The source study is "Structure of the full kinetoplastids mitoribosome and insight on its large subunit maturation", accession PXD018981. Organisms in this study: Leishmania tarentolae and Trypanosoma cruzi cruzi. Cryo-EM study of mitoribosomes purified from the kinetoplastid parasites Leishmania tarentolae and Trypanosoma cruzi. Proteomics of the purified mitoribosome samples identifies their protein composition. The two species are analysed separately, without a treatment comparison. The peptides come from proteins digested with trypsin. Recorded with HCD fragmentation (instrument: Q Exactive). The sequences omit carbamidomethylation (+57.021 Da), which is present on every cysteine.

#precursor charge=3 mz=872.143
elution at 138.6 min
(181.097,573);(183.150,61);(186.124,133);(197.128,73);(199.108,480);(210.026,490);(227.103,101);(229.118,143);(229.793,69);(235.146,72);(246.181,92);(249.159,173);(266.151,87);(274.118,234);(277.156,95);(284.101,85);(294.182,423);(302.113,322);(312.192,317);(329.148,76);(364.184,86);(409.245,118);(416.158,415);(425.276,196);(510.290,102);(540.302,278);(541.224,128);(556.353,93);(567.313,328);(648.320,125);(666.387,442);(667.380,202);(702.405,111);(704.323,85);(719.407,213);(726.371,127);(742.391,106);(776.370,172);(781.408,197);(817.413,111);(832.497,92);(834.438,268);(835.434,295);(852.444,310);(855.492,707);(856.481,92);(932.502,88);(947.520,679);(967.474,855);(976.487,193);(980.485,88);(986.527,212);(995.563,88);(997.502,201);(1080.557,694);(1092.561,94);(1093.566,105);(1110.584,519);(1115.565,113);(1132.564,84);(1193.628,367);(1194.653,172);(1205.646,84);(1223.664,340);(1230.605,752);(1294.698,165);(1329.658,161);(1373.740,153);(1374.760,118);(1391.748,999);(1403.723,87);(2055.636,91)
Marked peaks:
- 246.181: y2
- 409.245: y3
- 510.290: y4
- 567.313: y5
- 666.387: y6
- 781.408: y7
- 852.444: y8
- 967.474: y9
- 1080.557: y10
- 1193.628: y11
- 1294.698: y12
- 1391.748: y13
- 229.118: b2
- 834.438: b7
- 947.520: b8
- 1110.584: b9
- 1223.664: b10
- 1373.740: y13-H2O
- 704.323: b6-NH3
- 817.413: b7-NH3
- 1092.561: b9-H2O
- 1093.566: b9-NH3
- 1205.646: b10-H2O
- 364.184: a3
- 181.097: PT-H2O internal
- 199.108: PT internal
- 249.159: IY-CO internal
- 277.156: IY internal
- 294.182: LPT-H2O internal
- 312.192: LPT internal
- 425.276: LPTL internal
- 540.302: PTLID internal
Best candidate: IDYKNSLIYLPTLIDADVGTYVK (almost certain)
Molecular formula: C122H192N26O37; Calculated mass: 2613.3942 Da; Bond coverage: 16 of 22; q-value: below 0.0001; Protein match: Large ribosomal subunit protein uL3m (LtaPh_2900300, A0A640KS05); Location: 309-331; Neutral mass: 2613.407 Da